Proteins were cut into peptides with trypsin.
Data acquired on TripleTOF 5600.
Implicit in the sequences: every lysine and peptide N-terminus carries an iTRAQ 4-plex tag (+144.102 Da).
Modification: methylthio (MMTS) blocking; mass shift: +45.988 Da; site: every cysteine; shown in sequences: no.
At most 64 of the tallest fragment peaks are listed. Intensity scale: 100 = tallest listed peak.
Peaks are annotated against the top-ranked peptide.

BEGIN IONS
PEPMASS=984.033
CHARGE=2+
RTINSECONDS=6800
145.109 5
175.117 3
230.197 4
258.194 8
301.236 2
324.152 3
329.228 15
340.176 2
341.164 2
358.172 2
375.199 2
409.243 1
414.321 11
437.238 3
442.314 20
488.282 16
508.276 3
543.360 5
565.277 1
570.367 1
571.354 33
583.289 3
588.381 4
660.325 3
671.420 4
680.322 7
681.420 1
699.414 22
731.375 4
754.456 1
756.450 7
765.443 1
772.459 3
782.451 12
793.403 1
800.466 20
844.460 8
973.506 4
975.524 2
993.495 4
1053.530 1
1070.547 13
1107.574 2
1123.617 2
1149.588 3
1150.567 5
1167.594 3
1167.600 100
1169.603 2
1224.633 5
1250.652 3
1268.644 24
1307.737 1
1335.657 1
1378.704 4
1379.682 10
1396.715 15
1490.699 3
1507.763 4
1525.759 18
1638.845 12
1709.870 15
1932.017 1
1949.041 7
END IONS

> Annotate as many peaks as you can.
y11: 1167.600
b4: 571.354
y12: 1268.644
b5: 699.414
b3: 442.314
b6: 800.466
y14: 1525.759
y4: 488.282
b2: 329.228
y13: 1396.715
y16: 1709.870
y10: 1070.547
y15: 1638.845
b6-18: 782.451
a3: 414.321
y13-17: 1379.682
y8: 844.460
b1: 258.194
y11-17: 1150.567
a4: 543.360
cleaved tag: 145.109
y14-18: 1507.763
a1: 230.197
a5: 671.420
y9: 973.506
y13-18: 1378.704
y7: 731.375
y6: 660.325
y1: 175.117
int(PPEL): 437.238
y12-18: 1250.652
int(PPELA): 508.276
y11-18: 1149.588
y3: 375.199
b9: 1123.617
y3-17: 358.172
p-17^2: 975.524
a2: 301.236
y10-17: 1053.530
b11: 1307.737

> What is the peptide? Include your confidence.
LALEQTPPELAGDIAER
Estimated confidence: very high

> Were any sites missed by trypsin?
No missed sites.

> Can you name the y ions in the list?
y1, y3, y4, y6, y7, y8, y9, y10, y11, y12, y13, y14, y15 and y16.

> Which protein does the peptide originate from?
Cell shape-determining protein MreB (mreB, A0A2W1KDQ0), residues 274 to 290.

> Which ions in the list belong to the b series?
b1, b2, b3, b4, b5, b6, b9 and b11.